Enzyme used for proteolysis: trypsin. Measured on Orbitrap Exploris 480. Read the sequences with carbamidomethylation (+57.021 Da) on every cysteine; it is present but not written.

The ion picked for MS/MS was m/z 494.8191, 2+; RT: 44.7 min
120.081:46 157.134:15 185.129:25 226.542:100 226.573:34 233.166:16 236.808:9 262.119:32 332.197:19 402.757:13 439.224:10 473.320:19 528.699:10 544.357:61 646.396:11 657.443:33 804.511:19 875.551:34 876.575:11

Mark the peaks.
y(4)+ = 473.320, y(5)+ = 544.357, y(6)+ = 657.443, y(7)+ = 804.511, y(7)++ = 402.757, y(8)+ = 875.551, b(2)+ = 185.129, b(3)+ = 332.197, a(2)+ = 157.134, imm(F) = 120.081

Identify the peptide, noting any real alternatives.
IAFIAGLRK [0.99]

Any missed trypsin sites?
Yes: after R8 (1 in all).